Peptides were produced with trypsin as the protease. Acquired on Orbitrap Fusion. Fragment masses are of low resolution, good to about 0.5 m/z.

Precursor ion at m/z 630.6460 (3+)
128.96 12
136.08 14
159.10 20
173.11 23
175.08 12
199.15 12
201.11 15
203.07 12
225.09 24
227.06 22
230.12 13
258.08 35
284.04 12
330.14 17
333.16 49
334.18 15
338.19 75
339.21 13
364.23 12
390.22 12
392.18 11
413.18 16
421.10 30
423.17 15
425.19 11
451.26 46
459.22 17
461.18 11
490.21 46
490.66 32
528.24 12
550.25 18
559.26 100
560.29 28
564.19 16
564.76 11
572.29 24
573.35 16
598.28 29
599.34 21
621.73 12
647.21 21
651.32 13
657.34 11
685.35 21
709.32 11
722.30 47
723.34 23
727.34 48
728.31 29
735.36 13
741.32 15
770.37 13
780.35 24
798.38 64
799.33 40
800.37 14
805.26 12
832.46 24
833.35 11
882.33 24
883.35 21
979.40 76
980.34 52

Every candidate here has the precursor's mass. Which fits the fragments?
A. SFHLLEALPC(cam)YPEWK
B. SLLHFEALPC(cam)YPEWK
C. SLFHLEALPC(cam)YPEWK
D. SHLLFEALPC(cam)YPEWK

Option D: SHLLFEALPC(cam)YPEWK. The number of matched b and y ions is 11 for A, 13 for B, 12 for C and 15 for D.

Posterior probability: 0.99
Ions assigned: 136.08 (immonium Y); 159.10 (immonium W); 225.09 (b2); 333.16 (y2); 338.19 (b3); 364.23 (b6^2); 451.26 (b4); 490.21 (y7^2); 559.26 (y4); 560.29 (y4+i); 598.28 (b5); 657.34 (b11-H2O^2); 709.32 (b6-H2O); 722.30 (y5); 723.34 (y5+i); 727.34 (b6); 728.31 (b6+i); 770.37 (b13-H2O^2 or a7); 780.35 (b7-H2O); 798.38 (b7); 799.33 (b7+i); 882.33 (y6); 979.40 (y7); 980.34 (y7+i)